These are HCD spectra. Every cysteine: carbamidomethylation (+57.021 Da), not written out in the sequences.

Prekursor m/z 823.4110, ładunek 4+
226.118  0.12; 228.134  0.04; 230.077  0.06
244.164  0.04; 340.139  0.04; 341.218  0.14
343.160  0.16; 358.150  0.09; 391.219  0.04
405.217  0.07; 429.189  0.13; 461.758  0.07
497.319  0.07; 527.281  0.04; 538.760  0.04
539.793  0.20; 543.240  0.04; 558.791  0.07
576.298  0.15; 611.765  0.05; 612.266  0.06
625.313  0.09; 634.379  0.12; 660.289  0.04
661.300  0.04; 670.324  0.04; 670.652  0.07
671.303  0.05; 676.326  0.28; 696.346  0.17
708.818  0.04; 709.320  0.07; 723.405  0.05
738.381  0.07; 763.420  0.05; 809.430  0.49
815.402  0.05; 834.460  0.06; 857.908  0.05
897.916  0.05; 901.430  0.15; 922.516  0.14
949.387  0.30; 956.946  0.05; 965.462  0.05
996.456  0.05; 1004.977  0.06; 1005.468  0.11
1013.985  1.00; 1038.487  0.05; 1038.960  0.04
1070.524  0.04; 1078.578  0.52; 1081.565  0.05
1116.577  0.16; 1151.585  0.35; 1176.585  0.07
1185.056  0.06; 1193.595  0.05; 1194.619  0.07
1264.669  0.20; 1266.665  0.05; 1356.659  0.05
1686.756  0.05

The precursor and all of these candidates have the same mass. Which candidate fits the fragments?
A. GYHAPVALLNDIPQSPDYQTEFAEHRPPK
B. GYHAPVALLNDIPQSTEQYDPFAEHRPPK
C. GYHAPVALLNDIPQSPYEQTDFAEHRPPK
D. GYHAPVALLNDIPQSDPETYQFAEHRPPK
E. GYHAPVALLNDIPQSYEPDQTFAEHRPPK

Option: B; peptide: GYHAPVALLNDIPQSTEQYDPFAEHRPPK. Matched fragment ions of the b and y series: 24 for A, 28 for B, 24 for C, 24 for D and 24 for E.

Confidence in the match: 0.99
Fragment ions: 226.118 (PQ internal); 228.134 (LN internal); 230.077 (ND internal); 244.164 (y2); 340.139 (b3-H2O); 341.218 (y3); 343.160 (LND internal); 358.150 (b3); 391.219 (HRP internal); 405.217 (b8^2); 429.189 (b4); 461.758 (b9^2); 497.319 (y4); 539.793 (y9^2); 543.240 (PQSTE internal); 576.298 (b11^2); 625.313 (b6); 634.379 (y5); 670.324 (y11-NH3^2); 671.303 (PQSTEQ internal); 676.326 (y17^3); 696.346 (b7); 763.420 (y6); 809.430 (b8); 834.460 (y7); 857.908 (y14^2); 901.430 (y15^2); 922.516 (b9); 956.946 (y16-NH3^2); 965.462 (y16^2); 1004.977 (y17-H2O^2); 1005.468 (y17-NH3^2); 1013.985 (y17^2); 1070.524 (y18^2); 1078.578 (y9); 1151.585 (b11); 1176.585 (y10-NH3); 1185.056 (y20^2); 1193.595 (y10); 1264.669 (b12); 1356.659 (y11)